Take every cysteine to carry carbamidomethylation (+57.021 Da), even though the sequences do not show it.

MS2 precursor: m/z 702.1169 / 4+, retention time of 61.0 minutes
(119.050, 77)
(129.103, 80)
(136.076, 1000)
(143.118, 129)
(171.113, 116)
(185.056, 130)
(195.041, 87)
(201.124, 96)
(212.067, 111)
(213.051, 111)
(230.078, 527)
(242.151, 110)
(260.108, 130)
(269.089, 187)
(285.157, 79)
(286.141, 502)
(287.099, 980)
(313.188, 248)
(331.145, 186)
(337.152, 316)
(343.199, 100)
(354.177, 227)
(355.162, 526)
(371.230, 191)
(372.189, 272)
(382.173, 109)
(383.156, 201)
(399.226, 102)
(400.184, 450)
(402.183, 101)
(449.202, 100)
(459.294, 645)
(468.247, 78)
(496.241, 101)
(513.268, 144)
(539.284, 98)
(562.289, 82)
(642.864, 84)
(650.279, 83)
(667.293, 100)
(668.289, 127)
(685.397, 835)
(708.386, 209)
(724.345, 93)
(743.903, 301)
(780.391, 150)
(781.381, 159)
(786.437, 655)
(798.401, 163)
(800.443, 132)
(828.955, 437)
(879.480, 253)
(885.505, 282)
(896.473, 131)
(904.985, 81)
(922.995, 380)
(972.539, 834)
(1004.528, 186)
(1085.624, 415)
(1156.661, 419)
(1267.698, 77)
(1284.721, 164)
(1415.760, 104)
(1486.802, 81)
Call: DNGIIGDIYSTGLAMQALSVTPEPSKK
Reliability: confident
Could also be: none in contention
Mods: none
Elemental formula: C122H201N31O42S
Precursor mass error: +4.2 ppm
Intensity explained: 87%
Bonds covered: 19 of 26
Observed mass: 2804.438 Da
Fragment assignments:
  129.10 y1-H2O
  136.08 Imm-Y
  143.12 GI-CO internal
  171.11 GI internal
  201.12 LS internal
  212.07 b2-H2O
  213.05 b2-NH3
  230.08 b2
  242.15 GLA internal
  260.11 MQ internal
  269.09 b3-H2O
  285.16 NGI internal
  286.14 IGD internal
  287.10 b3
  313.19 QAL internal
  331.15 AMQ internal
  343.20 y6++
  371.23 ALSV internal
  372.19 a4
  382.17 b4-H2O
  383.16 b4-NH3
  399.23 IIGD internal
  400.18 b4
  402.18 AMQA internal
  449.20 GDIY internal
  459.29 y4
  496.24 b5-NH3
  513.27 b5
  539.28 PEPSK internal
  642.86 y12++
  668.29 b7-NH3
  685.40 y6
  708.39 y13++
  743.90 y14++
  780.39 b8-H2O
  781.38 b8-NH3
  786.44 y7
  798.40 b8
  800.44 y15++
  828.96 y16++
  879.48 y17++
  885.51 y8
  923.00 y18++
  972.54 y9
  1004.53 y19++
  1085.62 y10
  1156.66 y11
  1267.70 y12-NH3
  1284.72 y12
  1415.76 y13
  1486.80 y14

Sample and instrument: organism=Homo sapiens. The digesting enzyme was trypsin. Fragmentation was carried out by HCD.